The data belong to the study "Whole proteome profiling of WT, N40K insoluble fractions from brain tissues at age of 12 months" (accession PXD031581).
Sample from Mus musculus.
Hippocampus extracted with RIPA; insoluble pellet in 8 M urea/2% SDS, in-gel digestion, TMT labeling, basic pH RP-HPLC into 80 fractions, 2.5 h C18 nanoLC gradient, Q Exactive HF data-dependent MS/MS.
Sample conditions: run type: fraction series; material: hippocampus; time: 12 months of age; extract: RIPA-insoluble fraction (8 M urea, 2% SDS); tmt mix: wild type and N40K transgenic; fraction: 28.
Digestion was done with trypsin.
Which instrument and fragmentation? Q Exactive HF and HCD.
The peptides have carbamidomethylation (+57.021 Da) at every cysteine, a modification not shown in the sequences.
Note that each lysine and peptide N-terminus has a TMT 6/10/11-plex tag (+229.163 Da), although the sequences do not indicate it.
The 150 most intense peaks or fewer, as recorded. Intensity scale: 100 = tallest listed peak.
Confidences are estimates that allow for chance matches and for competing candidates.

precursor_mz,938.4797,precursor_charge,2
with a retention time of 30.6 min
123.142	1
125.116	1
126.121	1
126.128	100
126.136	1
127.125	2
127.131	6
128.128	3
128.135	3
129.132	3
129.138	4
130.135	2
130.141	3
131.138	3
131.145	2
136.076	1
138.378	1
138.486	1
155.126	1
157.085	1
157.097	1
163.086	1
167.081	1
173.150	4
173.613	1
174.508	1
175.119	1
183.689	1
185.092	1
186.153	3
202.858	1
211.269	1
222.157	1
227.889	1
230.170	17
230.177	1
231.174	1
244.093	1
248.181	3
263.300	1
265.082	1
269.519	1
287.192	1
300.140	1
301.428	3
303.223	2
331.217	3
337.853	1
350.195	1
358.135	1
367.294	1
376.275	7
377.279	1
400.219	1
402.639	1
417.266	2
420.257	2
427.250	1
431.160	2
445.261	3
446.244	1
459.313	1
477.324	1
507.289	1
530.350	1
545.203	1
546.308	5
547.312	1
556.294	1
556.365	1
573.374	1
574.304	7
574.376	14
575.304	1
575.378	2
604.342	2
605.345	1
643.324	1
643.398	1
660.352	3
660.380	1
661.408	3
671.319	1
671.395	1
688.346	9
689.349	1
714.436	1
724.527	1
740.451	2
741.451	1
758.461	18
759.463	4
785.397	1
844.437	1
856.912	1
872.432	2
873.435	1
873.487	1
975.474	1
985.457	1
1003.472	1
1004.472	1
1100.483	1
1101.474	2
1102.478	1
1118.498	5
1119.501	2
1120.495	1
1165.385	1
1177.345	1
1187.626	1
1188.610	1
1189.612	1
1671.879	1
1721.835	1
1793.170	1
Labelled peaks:
ion	m/z
y1 +K	376.275
y2 +T	477.324
y3 +P	574.376
y4 +S	661.408
y5 +P	758.461
y6 +D	873.487
y9 +PSM	1188.610
b1 +T	331.217
b2 +N	445.261
b3 +E	574.304
b4 +N	688.346
b5 +P	785.397
b6 +S	872.432
b7 +M	1003.472
b8 +D	1118.498
y2-H2O	459.313
y3-H2O	556.365
y4-H2O	643.398
y5-H2O	740.451
y10-NH3++	643.324
b2-H2O	427.250
b3-H2O	556.294
b4-NH3	671.319
b7-H2O	985.457
b8-H2O	1100.483
b8-NH3	1101.474
a1	303.223
a2	417.266
a3	546.308
a4	660.352
a6	844.437
a7	975.474
internal PS-CO	157.097
internal PS-H2O	167.081
internal PS	185.092
internal NE	244.093
internal NEN	358.135
internal PSMD	431.160
whole tag	230.170
reporter ion	126.121
reporter ion	126.128
reporter ion	126.136
reporter ion	127.125
reporter ion	127.131
reporter ion	128.128
reporter ion	128.135
reporter ion	129.132
reporter ion	129.138
reporter ion	130.135
reporter ion	130.141
reporter ion	131.138
reporter ion	131.145
whole tag 13C	231.174
y1 13C	377.279
a3 13C	547.312
b3 13C	575.304
y3 13C	575.378
b4 13C	689.349
y5-H2O 13C	741.451
y5 13C	759.463
b6 13C	873.435
b7 13C	1004.472
b8-NH3 13C	1102.478
b8 13C	1119.501
b8 13C2	1120.495
y9 13C	1189.612
Top candidate: TNENPSMDPSPTK
Probability: 0.99
Also possible: none
Calculated monoisotopic mass: 1874.9450 Da
Bonds covered: 12 of 12
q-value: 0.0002
Protein match: Rho guanine nucleotide exchange factor 33 (Arhgef33, A0A286YDM1)
Taxon: Mus musculus